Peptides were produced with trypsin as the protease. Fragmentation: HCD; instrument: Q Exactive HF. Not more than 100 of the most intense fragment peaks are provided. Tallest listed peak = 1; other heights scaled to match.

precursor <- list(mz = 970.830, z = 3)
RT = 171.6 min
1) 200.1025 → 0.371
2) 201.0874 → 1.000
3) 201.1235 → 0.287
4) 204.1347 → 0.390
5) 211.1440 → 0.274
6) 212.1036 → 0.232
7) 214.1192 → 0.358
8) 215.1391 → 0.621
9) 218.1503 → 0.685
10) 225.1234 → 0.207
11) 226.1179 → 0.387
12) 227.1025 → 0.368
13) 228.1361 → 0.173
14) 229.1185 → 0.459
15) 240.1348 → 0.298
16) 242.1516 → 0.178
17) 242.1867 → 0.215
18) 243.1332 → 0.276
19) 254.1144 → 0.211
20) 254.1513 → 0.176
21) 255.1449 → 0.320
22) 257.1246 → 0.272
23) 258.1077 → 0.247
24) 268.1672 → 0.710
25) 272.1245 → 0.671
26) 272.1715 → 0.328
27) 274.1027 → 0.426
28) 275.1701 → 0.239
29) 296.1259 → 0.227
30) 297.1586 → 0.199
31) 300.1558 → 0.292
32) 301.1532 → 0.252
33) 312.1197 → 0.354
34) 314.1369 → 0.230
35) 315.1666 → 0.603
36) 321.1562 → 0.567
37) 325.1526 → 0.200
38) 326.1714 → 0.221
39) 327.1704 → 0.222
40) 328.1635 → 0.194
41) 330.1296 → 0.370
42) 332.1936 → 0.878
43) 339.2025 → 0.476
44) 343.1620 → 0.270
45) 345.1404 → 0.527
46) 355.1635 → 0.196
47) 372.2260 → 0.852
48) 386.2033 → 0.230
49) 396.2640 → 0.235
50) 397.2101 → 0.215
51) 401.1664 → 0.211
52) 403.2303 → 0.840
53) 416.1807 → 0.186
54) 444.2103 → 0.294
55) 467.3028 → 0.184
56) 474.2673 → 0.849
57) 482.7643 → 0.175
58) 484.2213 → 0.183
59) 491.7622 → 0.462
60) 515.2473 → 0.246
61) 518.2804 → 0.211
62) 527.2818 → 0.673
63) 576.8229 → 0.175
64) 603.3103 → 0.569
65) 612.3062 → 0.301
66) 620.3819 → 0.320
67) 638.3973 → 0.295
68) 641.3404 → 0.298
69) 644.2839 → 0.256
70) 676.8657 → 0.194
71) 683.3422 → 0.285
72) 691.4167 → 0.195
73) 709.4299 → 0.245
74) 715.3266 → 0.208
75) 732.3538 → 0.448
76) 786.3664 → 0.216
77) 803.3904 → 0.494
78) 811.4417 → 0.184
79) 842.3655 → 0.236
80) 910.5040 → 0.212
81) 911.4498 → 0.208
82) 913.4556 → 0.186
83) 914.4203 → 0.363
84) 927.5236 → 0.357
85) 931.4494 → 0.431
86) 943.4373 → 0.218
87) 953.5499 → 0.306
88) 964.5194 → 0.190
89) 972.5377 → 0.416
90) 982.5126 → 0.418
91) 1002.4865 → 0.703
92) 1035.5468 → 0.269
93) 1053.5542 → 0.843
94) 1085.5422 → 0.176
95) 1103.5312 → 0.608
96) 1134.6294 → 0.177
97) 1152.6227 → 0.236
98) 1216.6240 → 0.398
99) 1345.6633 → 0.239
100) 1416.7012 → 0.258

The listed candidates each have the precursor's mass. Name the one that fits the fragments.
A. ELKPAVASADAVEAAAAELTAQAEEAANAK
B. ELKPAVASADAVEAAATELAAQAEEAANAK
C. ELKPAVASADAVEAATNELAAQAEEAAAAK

It is A, ELKPAVASADAVEAAAAELTAQAEEAANAK. Matching b and y ions: 24 for A, 21 for B and 12 for C.

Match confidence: very strong, 99%
Assignments:
y2 218.1503
y3 332.1936
y4 403.2303
y5 474.2673
y6 603.3103
y7 732.3538
y8 803.3904
y9 931.4494
y10 1002.4865
y11 1103.5312
y12 1216.6240
y13 1345.6633
y14 1416.7012
b2 243.1332
b6 638.3973
b7 709.4299
b10 982.5126
b10++ 491.7622
b11 1053.5542
b11++ 527.2818
b12 1152.6227
b12++ 576.8229
b13++ 641.3404
b14++ 676.8657
y2-NH3 201.1235
y3-NH3 315.1666
y4-NH3 386.2033
y7-NH3 715.3266
y8-NH3 786.3664
y9-NH3 914.4203
b2-H2O 225.1234
b6-H2O 620.3819
b7-H2O 691.4167
b10-H2O 964.5194
b10-H2O++ 482.7643
b11-H2O 1035.5468
b11-H2O++ 518.2804
b12-H2O 1134.6294
a2 215.1391
int AQ 200.1025
int EA 201.0874
int AAA 214.1192
int VE 229.1185
int AVA 242.1516
int LK 242.1867
int EAA-H2O 254.1144
int AAN 257.1246
int ADA 258.1077
int PAV 268.1672
int EAA 272.1245
int SAD 274.1027
int AVE 300.1558
int TAQ 301.1532
int AEE-H2O 312.1197
int AANA 328.1635
int AEE 330.1296
int PAVA 339.2025
int EAAA 343.1620
int ASAD 345.1404
int KPAV 396.2640
int AEEA 401.1664